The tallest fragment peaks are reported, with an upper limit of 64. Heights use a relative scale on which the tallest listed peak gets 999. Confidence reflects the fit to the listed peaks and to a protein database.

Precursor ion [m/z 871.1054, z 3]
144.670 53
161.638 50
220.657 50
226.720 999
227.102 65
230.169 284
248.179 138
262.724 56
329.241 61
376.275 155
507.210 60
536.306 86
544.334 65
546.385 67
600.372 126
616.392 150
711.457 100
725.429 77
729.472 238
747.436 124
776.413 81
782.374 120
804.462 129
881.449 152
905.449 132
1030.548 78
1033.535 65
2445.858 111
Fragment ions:
230.169  cleaved tag
376.275  y1
536.306  y2
600.372  b3
747.436  b4
782.374  y4
804.462  b5
881.449  y5
1030.548  b7
Rank 1: [+229.1629]-IWAFGPETTGPNMVVDMC[+57.0215]K[+229.1629]
Match probability: 90%
Formula: C111[13C]8H185N25[15N]2O32S3 | Theoretical neutral mass: 2610.3050 Da | Share of listed intensity explained: 32% | Cleavages seen: 8 of 18 | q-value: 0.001 | Source protein: Elongation factor 2 (LOS1, Q9ASR1) | Position in protein: 634-652 | Residues whose order the peaks leave open: I1-A3, P6-E7, T8-V14, D16-M17

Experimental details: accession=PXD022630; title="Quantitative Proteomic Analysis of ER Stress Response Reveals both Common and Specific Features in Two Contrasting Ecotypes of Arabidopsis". Species sampled: Arabidopsis thaliana. Sample details: material: whole seedlings. The peptides come from proteins digested with trypsin. Mass spectrometer: Q Exactive. Fragmentation method: HCD.